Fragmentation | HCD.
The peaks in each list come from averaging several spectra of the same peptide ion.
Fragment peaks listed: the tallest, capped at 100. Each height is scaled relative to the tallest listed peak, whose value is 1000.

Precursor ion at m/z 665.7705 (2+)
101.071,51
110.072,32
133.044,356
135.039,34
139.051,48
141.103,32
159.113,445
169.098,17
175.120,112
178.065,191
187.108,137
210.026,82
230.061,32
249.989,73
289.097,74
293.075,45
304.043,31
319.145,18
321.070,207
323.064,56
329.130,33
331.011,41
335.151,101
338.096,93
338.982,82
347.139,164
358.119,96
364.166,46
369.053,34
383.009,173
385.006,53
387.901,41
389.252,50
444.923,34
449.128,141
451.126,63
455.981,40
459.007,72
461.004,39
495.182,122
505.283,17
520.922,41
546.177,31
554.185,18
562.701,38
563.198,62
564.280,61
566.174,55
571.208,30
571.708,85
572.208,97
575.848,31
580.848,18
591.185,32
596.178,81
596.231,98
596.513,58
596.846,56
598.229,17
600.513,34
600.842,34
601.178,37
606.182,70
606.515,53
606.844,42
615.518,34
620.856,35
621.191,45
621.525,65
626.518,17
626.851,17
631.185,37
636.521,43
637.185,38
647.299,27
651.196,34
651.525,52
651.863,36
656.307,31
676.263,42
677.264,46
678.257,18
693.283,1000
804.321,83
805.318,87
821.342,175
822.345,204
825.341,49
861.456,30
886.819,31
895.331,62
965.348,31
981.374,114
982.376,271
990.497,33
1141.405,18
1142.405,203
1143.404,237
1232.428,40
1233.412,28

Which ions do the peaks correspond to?
101.07 (imm. Q); 133.04 (imm. C(cam)); 159.11 (a2); 169.10 (b2-H2O); 175.12 (y1); 187.11 (b2); 335.15 (y2); 495.18 (y3); 596.23 (y4); 676.26 (y5-NH3); 693.28 (y5); 804.32 (y6-NH3); 821.34 (y6); 981.37 (y7)

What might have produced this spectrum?
* SVYC(cam)QPTC(cam)C(cam)R	near certain

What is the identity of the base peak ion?
Assignment for m/z 693.283: y5, i.e. the last 5 residues (PTCCR), charge 1+.

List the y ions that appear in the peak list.
y1, y2, y3, y4, y5, y6 and y7.

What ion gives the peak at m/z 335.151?
m/z 335.151: y2, the last 2 residues (CR), charge 1+.